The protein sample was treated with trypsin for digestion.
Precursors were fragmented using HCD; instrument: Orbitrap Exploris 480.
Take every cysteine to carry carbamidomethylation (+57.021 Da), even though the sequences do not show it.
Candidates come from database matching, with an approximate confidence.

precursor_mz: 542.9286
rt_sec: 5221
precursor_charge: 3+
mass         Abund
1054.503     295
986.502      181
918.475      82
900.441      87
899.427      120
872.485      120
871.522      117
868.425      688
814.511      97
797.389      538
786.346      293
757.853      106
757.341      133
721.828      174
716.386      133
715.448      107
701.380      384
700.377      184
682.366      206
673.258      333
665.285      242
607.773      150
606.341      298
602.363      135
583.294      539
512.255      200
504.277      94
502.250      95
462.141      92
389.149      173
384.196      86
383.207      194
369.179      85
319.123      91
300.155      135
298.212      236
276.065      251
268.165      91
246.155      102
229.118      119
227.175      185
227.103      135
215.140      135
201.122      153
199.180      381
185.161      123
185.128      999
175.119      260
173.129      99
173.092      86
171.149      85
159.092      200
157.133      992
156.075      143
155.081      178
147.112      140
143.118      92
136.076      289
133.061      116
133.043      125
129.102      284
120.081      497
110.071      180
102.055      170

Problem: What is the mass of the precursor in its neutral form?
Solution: Applying (m/z − 1.00728) × 3 yields 1625.764 Da.

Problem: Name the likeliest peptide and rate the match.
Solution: IAIDCWADVAEHAR
Chance of being right: 99%

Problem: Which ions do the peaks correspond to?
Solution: b2 185.13, a2 157.13, y8 868.43, y5 583.29, y7 797.39, y9 1054.50, y1 175.12, internal-DC 276.07, y11++ 665.29, b3 298.21, y6 682.37, immonium W 159.09, y4 512.26, immonium H 110.07, y12++ 721.83, internal-IDC 389.15, immonium E 102.06, internal-ID-CO 201.12, y10++ 607.77, internal-AID 300.16, y13++ 757.34, immonium C(cam) 133.04, internal-ID 229.12, y2 246.16, internal-DCW 462.14